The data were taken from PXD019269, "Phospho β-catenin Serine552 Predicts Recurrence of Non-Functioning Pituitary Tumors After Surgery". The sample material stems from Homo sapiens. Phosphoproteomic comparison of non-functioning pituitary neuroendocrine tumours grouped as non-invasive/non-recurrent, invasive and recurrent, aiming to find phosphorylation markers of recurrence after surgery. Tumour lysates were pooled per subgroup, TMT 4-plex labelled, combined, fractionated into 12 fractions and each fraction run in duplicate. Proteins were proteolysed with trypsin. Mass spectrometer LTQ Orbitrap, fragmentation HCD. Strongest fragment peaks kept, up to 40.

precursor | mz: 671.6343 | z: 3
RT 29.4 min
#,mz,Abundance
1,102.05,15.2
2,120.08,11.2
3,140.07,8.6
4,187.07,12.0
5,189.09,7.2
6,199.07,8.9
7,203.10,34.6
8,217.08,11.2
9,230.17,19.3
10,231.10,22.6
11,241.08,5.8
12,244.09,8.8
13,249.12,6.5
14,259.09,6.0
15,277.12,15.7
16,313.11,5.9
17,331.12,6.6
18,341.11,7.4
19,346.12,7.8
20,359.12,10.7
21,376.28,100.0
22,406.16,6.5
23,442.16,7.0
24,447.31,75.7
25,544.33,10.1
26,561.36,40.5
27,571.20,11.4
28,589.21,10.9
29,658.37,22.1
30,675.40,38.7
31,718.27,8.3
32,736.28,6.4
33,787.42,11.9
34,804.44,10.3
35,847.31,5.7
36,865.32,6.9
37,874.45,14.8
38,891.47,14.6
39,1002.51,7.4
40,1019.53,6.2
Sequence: TEDGGEFEEGASENNAK(+229.16) (confident)
Modified residues: a TMT 6/10/11-plex tag on K17
Elemental formula: C79[13C]4H126N21[15N]O36
Precursor mass error: +0.1 ppm
Explained intensity: 98%
Cleavages seen: 12 of 16
Fragment ions: E immonium at 102.05; F immonium at 120.08; internal GE at 187.07; internal SE-CO at 189.09; internal SE-H2O at 199.07; a2 at 203.10; internal SE at 217.08; cleaved tag at 230.17; b2 at 231.10; internal EE-H2O at 241.08; internal EN at 244.09; internal EF-CO at 249.12; internal EE at 259.09; internal EF at 277.12; internal SEN-H2O at 313.11; internal SEN at 331.12; b3 at 346.12; internal EDGG at 359.12; y1 at 376.28; internal EFE at 406.16; b5-H2O at 442.16; y2 at 447.31; y3-NH3 at 544.33; y3 at 561.36; b6-H2O at 571.20; b6 at 589.21; y4-NH3 at 658.37; y4 at 675.40; b7-H2O at 718.27; b7 at 736.28; y5-NH3 at 787.42; y5 at 804.44; b8-H2O at 847.31; b8 at 865.32; y6-NH3 at 874.45; y6 at 891.47; y8-NH3 at 1002.51; y8 at 1019.53